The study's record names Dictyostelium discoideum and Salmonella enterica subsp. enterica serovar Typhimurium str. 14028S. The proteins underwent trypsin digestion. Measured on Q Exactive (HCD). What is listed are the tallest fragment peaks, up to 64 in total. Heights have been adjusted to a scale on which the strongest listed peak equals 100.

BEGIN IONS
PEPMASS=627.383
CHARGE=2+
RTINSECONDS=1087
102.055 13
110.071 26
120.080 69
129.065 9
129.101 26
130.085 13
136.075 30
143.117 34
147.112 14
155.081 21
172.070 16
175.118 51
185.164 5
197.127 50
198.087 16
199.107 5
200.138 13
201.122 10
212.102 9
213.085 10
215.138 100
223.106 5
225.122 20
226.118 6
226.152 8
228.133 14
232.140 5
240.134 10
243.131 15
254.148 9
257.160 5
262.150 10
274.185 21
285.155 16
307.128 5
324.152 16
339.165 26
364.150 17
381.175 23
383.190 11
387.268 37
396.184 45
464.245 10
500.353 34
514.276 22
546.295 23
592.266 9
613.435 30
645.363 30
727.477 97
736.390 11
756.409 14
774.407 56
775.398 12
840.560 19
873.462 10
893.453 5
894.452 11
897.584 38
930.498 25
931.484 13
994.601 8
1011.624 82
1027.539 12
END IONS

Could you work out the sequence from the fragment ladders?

The precursor sits at m/z 627.383 with charge 2+, so the neutral mass is 1252.751 Da.

In the y series, reading runs from the C-terminus and begins at water plus a proton (19.018):
y1 175.118: +156.100 = R
y2 274.185: +99.067 = V
y3 387.268: +113.083 = L/I
y4 500.353: +113.085 = L/I
y5 613.435: +113.082 = L/I
y6 727.477: +114.042 = N
y7 840.560: +113.083 = L/I
y8 897.584: +57.024 = G
y9 1011.624: +114.040 = N
End of the y ladder to MH+: 242.13 = a mass that would fit E + L/I, or K + N

The steps fix [242.13]NGLNLLLVR, where a mass stands for residues that they leave open. Any L could be I.

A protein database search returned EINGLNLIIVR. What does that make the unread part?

242.13 = EI (calculated 242.127)
The whole peptide comes to 1252.750 Da, against 1252.751 measured.

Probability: 0.99
Ions assigned:
102.055: a1
172.070: internal-NG
175.118: y1
200.138: internal-IN-CO
215.138: a2
225.122: b2-H2O
228.133: internal-IN
243.131: b2
257.160: y2-NH3
274.185: y2
285.155: internal-ING
339.165: b3-H2O
387.268: y3
396.184: b4-H2O
500.353: y4
613.435: y5
727.477: y6
736.390: b7-H2O
840.560: y7
897.584: y8
994.601: y9-NH3
1011.624: y9